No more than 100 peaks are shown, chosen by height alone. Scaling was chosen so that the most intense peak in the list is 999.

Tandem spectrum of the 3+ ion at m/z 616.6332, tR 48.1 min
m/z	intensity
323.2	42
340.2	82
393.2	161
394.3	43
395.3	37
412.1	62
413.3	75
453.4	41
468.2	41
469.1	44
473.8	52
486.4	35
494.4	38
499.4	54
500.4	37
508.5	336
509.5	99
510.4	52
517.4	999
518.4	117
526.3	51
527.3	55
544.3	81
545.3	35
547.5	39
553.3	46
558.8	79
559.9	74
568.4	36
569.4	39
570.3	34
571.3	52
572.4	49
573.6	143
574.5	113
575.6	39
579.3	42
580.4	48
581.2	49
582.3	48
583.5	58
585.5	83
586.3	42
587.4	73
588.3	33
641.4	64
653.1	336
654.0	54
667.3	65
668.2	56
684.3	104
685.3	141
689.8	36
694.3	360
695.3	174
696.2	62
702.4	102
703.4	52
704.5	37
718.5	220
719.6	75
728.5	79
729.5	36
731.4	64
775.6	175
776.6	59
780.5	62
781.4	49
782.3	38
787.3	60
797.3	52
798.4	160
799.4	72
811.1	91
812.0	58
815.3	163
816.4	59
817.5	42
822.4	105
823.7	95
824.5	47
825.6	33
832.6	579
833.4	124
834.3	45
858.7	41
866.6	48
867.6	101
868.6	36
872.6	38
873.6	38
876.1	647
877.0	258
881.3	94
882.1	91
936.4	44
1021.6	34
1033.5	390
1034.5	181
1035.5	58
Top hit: PSNNMSAIPNKWDAFR
Confidence in the match: 99%
Monoisotopic mass: 1846.8785 Da | Error: -0.4 ppm | Bond coverage: 11 of 15 | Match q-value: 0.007 | Precursor neutral mass: 1846.878 Da
Peak annotations: 393.2 is y3 | 394.3 is y3 isotope | 413.3 is b4 | 517.4 is y8²⁺ | 544.3 is b5 | 545.3 is b5 isotope | 653.1 is y11²⁺ | 684.3 is b7-H2O | 685.3 is b7-NH3 | 694.3 is y5 | 695.3 is y5 isotope | 702.4 is b7 | 703.4 is b7 isotope | 718.5 is y12²⁺ | 775.6 is y13²⁺ | 815.3 is b8 | 816.4 is b8 isotope | 822.4 is y6 | 832.6 is y14²⁺ | 876.1 is y15²⁺ | 936.4 is y7 | 1033.5 is y8 | 1034.5 is y8 isotope

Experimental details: Biological source: Trypanosoma cruzi Dm28c. Sample conditions: strain: Dm28c; treatment: pull-down bait TcSub2. The protease used was trypsin. Instrument | LTQ Orbitrap XL ETD. Fragments were measured at unit resolution, so match them within 0.5 m/z.